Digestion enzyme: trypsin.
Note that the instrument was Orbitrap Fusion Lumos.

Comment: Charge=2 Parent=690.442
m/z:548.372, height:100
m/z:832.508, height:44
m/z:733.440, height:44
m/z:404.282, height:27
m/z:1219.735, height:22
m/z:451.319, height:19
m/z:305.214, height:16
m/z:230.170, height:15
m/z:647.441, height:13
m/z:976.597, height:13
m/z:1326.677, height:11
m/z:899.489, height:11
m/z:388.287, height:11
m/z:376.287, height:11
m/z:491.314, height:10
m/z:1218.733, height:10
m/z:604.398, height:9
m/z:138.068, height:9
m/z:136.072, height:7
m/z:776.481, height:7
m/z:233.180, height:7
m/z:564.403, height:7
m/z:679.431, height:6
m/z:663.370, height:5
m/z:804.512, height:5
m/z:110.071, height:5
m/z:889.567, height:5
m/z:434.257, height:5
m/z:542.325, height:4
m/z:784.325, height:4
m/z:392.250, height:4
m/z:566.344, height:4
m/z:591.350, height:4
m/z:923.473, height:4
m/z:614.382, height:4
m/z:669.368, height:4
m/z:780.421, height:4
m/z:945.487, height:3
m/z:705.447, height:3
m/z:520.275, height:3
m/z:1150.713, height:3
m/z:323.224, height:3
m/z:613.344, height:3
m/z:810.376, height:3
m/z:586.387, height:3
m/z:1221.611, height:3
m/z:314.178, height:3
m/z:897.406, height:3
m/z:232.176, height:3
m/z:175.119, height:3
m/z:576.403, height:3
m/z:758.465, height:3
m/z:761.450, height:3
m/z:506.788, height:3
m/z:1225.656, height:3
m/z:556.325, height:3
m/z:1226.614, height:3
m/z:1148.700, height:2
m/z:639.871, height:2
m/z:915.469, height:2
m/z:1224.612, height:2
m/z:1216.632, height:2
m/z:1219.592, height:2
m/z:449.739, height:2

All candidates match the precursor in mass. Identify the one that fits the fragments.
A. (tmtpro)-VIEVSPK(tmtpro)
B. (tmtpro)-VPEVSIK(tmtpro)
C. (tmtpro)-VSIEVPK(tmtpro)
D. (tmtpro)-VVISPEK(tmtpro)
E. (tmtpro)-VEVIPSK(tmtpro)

C. Counting the matched b and y ions gives 5 for A, 4 for B, 11 for C, 3 for D and 3 for E.

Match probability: 99%
Peak annotations:
y1 +K(tmtpro) 451.319
y2 +P 548.372
y3 +V 647.441
y4 +E 776.481
y5 +I 889.567
y6 +S 976.597
b1 +(tmtpro)-V 404.282
b2 +S 491.314
b3 +I 604.398
b4 +E 733.440
b5 +V 832.508
y4-H2O 758.465
b3-H2O 586.387
a1 376.287
a3 576.403
a4 705.447
a5 804.512
cleaved tag 305.214